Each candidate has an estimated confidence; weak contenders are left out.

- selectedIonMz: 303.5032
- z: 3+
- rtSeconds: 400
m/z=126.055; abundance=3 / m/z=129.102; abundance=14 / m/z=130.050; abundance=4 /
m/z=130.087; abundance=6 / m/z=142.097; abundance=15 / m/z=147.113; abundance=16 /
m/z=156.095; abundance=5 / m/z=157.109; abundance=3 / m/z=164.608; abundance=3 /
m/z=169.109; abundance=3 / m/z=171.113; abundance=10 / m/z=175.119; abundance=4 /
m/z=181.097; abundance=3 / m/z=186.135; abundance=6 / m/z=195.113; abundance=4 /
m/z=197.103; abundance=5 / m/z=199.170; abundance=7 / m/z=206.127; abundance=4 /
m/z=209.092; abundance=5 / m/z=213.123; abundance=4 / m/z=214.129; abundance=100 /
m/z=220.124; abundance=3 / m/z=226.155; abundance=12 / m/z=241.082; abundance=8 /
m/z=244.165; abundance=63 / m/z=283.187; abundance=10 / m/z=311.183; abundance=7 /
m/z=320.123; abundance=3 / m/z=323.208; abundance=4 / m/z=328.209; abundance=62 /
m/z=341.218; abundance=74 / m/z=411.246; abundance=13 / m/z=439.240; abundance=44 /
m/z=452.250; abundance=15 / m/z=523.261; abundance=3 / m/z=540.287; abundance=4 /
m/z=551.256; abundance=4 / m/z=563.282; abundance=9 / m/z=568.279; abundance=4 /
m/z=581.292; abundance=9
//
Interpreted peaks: b2 = 214.13, y3 = 341.22, y2 = 244.17, b4 = 439.24, y1 = 147.11, y4-H2O = 452.25, y1-H2O = 129.10, a4 = 411.25, y2-H2O = 226.16, a3 = 283.19, y3²⁺ = 171.11, y5-NH3 = 581.29, b3 = 311.18, a2 = 186.14, y1-NH3 = 130.09, b3²⁺ = 156.10, b2-NH3 = 197.10, b5-NH3 = 551.26, y3-H2O = 323.21, b5 = 568.28, a5 = 540.29, int(PP) = 195.11, b4²⁺ = 220.12
Possible peptides:
- RGPQEPPK (very high)
PTMs: none | Formula: C39H65N13O12 | Calculated monoisotopic mass: 907.4876 Da | Bond coverage: 6 of 7 | Precursor neutral mass: 907.488 Da | Order not shown by the fragments: R1-G2

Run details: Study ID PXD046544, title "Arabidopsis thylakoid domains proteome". Taxon: Arabidopsis thaliana. Sample details: strain: Col-0; genotype: wild type; material: thylakoid grana fraction. Digest: trypsin. The instrument in this experiment was Q Exactive; ions were fragmented by HCD.